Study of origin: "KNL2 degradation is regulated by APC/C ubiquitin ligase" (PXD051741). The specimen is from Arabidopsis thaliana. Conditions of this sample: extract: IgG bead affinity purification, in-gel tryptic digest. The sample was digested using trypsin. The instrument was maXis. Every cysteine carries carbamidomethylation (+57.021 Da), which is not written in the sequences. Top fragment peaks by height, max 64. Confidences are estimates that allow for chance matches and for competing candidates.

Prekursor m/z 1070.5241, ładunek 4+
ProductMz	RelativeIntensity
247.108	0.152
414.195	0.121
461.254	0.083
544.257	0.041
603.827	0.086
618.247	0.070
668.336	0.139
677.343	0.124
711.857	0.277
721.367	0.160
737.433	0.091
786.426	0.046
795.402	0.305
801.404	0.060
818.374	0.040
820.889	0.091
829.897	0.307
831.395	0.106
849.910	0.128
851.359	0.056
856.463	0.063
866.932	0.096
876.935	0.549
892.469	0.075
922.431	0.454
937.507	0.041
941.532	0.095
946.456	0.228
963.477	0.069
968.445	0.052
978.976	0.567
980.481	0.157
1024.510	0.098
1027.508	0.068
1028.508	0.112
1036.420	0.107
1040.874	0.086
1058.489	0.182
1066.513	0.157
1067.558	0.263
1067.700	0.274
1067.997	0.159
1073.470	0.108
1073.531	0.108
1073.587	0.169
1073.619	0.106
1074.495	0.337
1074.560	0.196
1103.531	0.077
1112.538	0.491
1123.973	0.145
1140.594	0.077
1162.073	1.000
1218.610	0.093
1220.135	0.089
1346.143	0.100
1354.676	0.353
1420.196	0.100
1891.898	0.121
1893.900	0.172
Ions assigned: 1162.073 [y21^2]; 978.976 [b18^2]; 876.935 [y16^2]; 1112.538 [y20^2]; 922.431 [b17^2]; 1354.676 [y25^2]; 829.897 [b15^2]; 795.402 [y15^2]; 711.857 [b13-H2O^2]; 1066.513 [y10-H2O]; 668.336 [b12-H2O^2]; 677.343 [b12^2]; 1028.508 [b19^2]; 1346.143 [y25-NH3^2]; 1420.196 [y26^2]; 1218.610 [y22^2]; 820.889 [b15-H2O^2]; 603.827 [b11-H2O^2]; 1103.531 [y20-H2O^2]; 1027.508 [y9]
Best match: VSLLQHVDQFGESMSGQIVDEQVYPHVATGFADTSAFLR [good]
Elemental formula: C190H288N50O61S; Theoretical neutral mass: 4278.0692 Da; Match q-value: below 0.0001; Observed mass: 4278.067 Da; Order not fixed by the main ion series: V1-E12, G16-Q17, D20-V23, P25-G30, F31-R39